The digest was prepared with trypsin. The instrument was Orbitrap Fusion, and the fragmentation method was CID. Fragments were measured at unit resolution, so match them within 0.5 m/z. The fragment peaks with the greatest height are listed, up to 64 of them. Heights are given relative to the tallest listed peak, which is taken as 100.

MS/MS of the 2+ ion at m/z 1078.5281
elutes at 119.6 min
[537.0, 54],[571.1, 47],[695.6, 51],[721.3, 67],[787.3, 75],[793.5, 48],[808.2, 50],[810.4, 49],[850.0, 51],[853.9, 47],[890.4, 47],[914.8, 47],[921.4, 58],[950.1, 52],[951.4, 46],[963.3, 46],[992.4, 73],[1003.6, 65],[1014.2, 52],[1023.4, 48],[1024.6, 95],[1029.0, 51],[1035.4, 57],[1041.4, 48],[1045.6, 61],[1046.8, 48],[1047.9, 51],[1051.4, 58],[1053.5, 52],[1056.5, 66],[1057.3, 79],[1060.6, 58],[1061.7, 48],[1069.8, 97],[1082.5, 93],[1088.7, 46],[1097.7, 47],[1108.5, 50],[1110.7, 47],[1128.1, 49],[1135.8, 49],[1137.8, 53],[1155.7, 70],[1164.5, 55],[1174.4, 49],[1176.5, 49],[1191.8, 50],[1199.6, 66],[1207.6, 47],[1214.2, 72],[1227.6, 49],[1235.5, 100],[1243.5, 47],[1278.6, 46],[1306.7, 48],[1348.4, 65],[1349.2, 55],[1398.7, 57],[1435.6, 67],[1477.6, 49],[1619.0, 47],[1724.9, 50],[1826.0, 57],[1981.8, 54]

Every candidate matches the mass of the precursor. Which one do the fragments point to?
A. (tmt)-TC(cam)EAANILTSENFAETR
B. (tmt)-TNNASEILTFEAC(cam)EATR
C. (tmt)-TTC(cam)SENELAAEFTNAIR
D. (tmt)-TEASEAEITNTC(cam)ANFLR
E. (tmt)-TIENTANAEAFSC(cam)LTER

Best fit: C
Tally of matched b and y ions: 2 for A, 2 for B, 15 for C, 3 for D and 2 for E.

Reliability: 0.99
Peak assignments:
721.3 y(6)
808.2 b(5)
921.4 y(8)
992.4 y(9)
1051.4 b(7)
1069.8 p-H2O^2
1164.5 b(8)
1235.5 b(9)
1435.6 b(11)
1477.6 y(13)
1724.9 y(15)
1981.8 b(16)